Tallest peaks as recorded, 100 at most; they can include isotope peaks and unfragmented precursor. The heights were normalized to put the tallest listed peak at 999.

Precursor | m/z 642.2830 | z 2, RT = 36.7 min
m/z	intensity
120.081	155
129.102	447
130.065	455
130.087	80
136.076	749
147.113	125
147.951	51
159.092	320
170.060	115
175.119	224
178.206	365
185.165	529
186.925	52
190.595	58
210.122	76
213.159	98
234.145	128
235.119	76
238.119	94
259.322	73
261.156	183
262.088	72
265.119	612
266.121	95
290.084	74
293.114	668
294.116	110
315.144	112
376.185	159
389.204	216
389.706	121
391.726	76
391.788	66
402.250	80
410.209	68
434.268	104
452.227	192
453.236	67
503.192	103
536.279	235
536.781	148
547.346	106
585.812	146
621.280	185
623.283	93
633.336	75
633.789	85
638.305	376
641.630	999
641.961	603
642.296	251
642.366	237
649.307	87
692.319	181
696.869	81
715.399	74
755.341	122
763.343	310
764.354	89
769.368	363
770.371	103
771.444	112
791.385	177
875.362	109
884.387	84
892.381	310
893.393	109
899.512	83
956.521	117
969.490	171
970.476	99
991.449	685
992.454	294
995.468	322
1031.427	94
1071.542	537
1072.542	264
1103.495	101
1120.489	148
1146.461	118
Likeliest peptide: YEVENC[+57.0215]LDNK - confident, 99%
Calculated mass: 1282.5500 Da
Precursor error: +1.2 ppm
Share of listed intensity explained: 32%
Bond coverage: 8 of 9
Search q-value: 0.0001
Precursor neutral mass: 1282.551 Da
Order taken from the database: C6-L7
Labelled peaks:
129.102  y1-18
130.087  y1-17
136.076  Y immonium
147.113  y1
261.156  y2
265.119  a2
266.121  a2 iso1
293.114  b2
294.116  b2 iso1
376.185  y3
503.192  internal VENC[+57.0215]
649.307  y5
763.343  y6
875.362  y7-17
892.381  y7
991.449  y8
992.454  y8 iso1
1120.489  y9

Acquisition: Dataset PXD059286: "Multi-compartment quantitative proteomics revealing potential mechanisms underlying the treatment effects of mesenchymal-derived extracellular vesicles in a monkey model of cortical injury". Sample from Macaca mulatta. The sample: material: depleted plasma; health: cortical injury of primary motor cortex; time: 14 days after injury (before second infusion). The peptides come from proteins digested with trypsin. The instrument in this experiment was Orbitrap Fusion Lumos; ions were fragmented by HCD.